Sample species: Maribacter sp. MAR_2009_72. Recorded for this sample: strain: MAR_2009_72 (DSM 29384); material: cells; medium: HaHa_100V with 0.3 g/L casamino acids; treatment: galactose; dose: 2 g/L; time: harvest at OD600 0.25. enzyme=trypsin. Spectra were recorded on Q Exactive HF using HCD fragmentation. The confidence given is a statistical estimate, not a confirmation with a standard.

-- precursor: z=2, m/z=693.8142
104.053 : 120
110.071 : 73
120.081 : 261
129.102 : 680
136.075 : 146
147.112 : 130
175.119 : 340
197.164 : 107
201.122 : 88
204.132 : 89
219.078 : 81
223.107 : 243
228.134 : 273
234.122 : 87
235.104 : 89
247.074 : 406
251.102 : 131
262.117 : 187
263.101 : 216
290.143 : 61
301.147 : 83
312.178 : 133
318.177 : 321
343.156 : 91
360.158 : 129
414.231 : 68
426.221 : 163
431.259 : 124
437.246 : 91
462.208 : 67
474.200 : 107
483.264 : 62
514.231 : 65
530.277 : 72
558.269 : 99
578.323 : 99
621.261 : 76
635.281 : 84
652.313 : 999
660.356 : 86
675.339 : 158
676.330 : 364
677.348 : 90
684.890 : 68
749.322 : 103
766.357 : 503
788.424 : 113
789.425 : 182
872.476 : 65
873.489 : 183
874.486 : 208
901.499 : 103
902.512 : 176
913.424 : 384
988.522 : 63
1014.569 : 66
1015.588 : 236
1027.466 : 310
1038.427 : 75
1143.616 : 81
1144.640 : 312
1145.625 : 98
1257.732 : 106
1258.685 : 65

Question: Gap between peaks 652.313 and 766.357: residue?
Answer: Observed difference: 114.044. Matching residue: asparagine (N). Residue mass: 114.043.

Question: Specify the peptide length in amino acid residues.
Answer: It has 11 residues.

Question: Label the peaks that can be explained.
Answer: 104.053 imm(M), 110.071 imm(H), 120.081 imm(F), 175.119 y1, 219.078 a2, 247.074 b2, 312.178 y2, 360.158 b3, 426.221 y3, 474.200 b4, 514.231 y8 2+, 621.261 b5, 635.281 y5-NH3, 652.313 y5, 749.322 y6-NH3, 766.357 y6, 913.424 y7, 1027.466 y8

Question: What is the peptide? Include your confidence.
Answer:
* MDINFNPENHR (confident, 99%)

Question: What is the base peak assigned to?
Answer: m/z 652.313 represents y5, namely the last 5 residues (PENHR), charge 1+.

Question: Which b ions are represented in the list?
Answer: b2, b3, b4 and b5.